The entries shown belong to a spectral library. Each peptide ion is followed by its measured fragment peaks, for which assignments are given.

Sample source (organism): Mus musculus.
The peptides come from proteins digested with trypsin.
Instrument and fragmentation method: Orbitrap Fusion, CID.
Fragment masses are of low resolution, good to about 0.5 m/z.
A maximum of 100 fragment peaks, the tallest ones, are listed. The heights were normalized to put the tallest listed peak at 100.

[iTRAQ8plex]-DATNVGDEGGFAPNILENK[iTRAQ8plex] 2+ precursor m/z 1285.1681
[1131.73,100] "y7"
[977.57,95] "b7"
[1438.74,84] "b12"
[1439.74,65] "b12 M+1"
[1132.75,55] "y7 M+1"
[1592.88,48] "y12"
[1367.67,43] "b11"
[805.54,41] "b5"
[1202.74,41] "y8"
[951.99,40]
[1593.91,39] "y12 M+1"
[978.50,37] "b7 M+1"
[952.47,37]
[1554.92,34]
[1764.87,33] "y14"
[1106.57,32] "b8"
[953.02,28]
[1076.22,28]
[1766.04,26]
[1463.88,25] "y11"
[1554.45,25]
[1440.75,25]
[1203.71,25] "y8 M+1"
[1269.70,24]
[807.52,24] "y4"
[420.29,23] "b1"
[1368.73,22]
[1056.65,21]
[1762.90,21] "b15"
[1763.91,20] "b15 M+1"
[1268.26,20]
[1313.93,20]
[1267.68,19]
[706.41,18] "b4"
[1464.84,18] "y11 M+1"
[1056.13,18]
[1076.71,17]
[1953.07,17]
[1330.64,17]
[565.41,17] "y2"
[1555.38,16]
[806.49,14] "b5 M+1"
[1903.98,14]
[1766.87,14]
[1904.90,14]
[1575.86,14] "y12-NH3"
[1133.65,13]
[1077.08,13]
[1902.88,13]
[1410.62,13]
[1057.17,12]
[1204.72,12]
[953.47,12]
[1338.84,12]
[1268.75,12]
[1583.90,12]
[1204.20,12]
[1220.62,12] "b10"
[1979.06,12]
[1163.64,11] "b9"
[1107.56,11] "b8 M+1"
[1952.01,11]
[1349.91,11] "y9"
[1574.89,11] "y12-H2O"
[979.50,11]
[1875.93,11] "b16"
[1263.30,11]
[1878.02,11]
[451.27,11] "y1"
[913.56,10]
[1595.07,10]
[1273.24,10]
[862.51,10] "b6"
[1410.24,10]
[694.44,10] "y3"
[1250.56,10]
[1765.24,10]
[707.31,10] "b4 M+1"
[1465.83,10]
[1347.53,10]
[1649.87,10] "b14"
[1555.93,9]
[886.22,9]
[1369.47,9]
[1259.71,9]
[1381.28,9]
[1863.94,9] "y15"
[1490.47,9]
[1876.92,9] "b16 M+1"
[1865.07,9] "y15 M+1"
[1230.11,9]
[1257.98,9]
[1576.84,9] "y12-NH3 M+1"
[1241.80,9]
[1650.81,9] "b14 M+1"
[1594.77,9]
[1905.97,9]
[1368.33,9]
[1765.73,8]
[1236.38,8]
Estimated probability: 0.99

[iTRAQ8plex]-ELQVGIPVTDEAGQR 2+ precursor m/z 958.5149
[944.48,100] "b6"
[940.46,84]
[972.58,75] "y9"
[972.27,62]
[1142.66,52] "y11"
[675.42,44] "y6 or b3"
[941.46,40]
[1241.66,40] "y12"
[943.74,40]
[976.92,39]
[967.68,38]
[831.51,38] "b5"
[973.45,37] "y9 M+1"
[774.55,36] "b4"
[434.30,29] "b1"
[946.00,28]
[560.30,28] "y5"
[936.61,28]
[944.85,28]
[945.63,27]
[827.80,26]
[936.09,25]
[1143.59,25] "y11 M+1"
[857.42,25]
[940.92,23]
[939.59,23]
[937.48,22]
[828.36,22]
[898.55,21]
[969.75,21]
[946.70,20]
[1482.81,20] "y14"
[1369.75,19] "y13"
[931.92,19]
[937.02,18]
[966.92,18]
[919.63,17]
[856.46,17]
[1483.81,17] "y14 M+1"
[1611.83,16]
[1242.20,16]
[942.05,16]
[1231.65,16]
[949.57,16] "precursor-H2O^2"
[930.57,16]
[805.80,16]
[547.35,16] "b2"
[1356.80,15] "b10"
[1292.18,15]
[832.53,15] "b5 M+1"
[949.04,15]
[1242.73,14]
[923.81,14]
[935.35,14]
[1208.73,14]
[855.33,14]
[862.01,14]
[891.22,14]
[939.23,14]
[938.42,14]
[973.84,13]
[843.34,13]
[431.25,13] "y4"
[853.73,13]
[1612.86,13]
[858.46,12]
[704.91,12]
[924.42,12]
[828.79,12]
[930.03,12]
[933.99,12]
[916.62,12] "a6"
[938.00,12]
[806.18,12]
[1208.21,12]
[1085.61,12] "y10"
[974.73,12]
[934.37,12]
[806.58,12]
[676.43,11]
[843.74,11]
[925.97,11]
[942.56,11]
[929.46,11]
[1285.74,11]
[775.53,11] "b4 M+1"
[905.52,11]
[970.49,11]
[933.48,11]
[863.26,11]
[1370.78,11] "y13 M+1"
[971.48,11]
[927.58,11] "b6-NH3"
[854.59,10]
[950.23,10]
[934.82,10]
[1001.71,10]
[977.51,10]
[857.89,10]
[983.15,10]
Estimated probability: 0.99

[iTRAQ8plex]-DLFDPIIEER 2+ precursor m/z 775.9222
[756.50,100] "y6"
[795.48,91] "b4"
[757.50,41]
[923.99,35]
[796.48,32] "b4 M+1"
[420.23,29] "b1"
[758.44,28]
[923.49,21]
[1247.71,20] "b8"
[1131.69,19] "y9"
[924.58,19]
[766.99,16] "precursor-H2O^2"
[759.41,15]
[1246.69,12]
[904.02,12]
[1132.69,11] "y9 M+1"
[304.16,10] "y2"
[1248.63,10] "b8 M+1"
[533.36,8] "b2"
[680.43,8] "b3"
[767.43,8]
[767.89,8]
[382.26,8]
[797.44,8]
[518.30,6]
[1019.58,6]
[765.21,6]
[757.05,6]
[752.73,5]
[744.34,5]
[601.34,5]
[1018.58,5] "y8"
[1133.72,5]
[1118.72,5] "b7"
[904.53,5]
[766.46,5]
[871.51,5] "y7"
[1376.68,5] "b9"
[743.77,5]
[762.71,4]
[798.06,4]
[760.89,4]
[675.29,4]
[672.46,4]
[619.42,4]
[741.72,4]
[760.34,4]
[903.30,4]
[763.69,4]
[738.50,4] "y6-H2O"
[1249.01,4]
[848.40,4]
[451.32,4]
[764.27,4]
[682.49,4]
[651.85,4]
[735.56,4]
[1005.60,3] "b6"
[753.37,3]
[674.45,3]
[808.30,3]
[686.48,3]
[755.99,3]
[681.45,3] "b3 M+1"
[696.35,3]
[662.42,3] "b3-H2O"
[768.36,3]
[620.33,3]
[421.31,3] "b1 M+1"
[505.30,3] "a2"
[764.65,3]
[1332.66,3]
[652.43,3] "a3"
[1020.59,3]
[761.35,3]
[753.89,3]
[950.53,3]
[768.87,3]
[716.40,3]
[894.43,3]
[586.34,3]
[700.61,3]
[1006.53,3]
[738.02,3]
[616.25,3]
[732.51,3]
[703.39,3]
[717.47,3]
[725.26,3]
[725.83,3]
[744.85,3]
[950.05,3]
[676.40,3]
[882.24,3]
[798.42,3]
[661.36,3]
[546.36,3] "y4"
[757.95,3]
[663.30,2]
[830.19,2]
Estimated probability: 0.99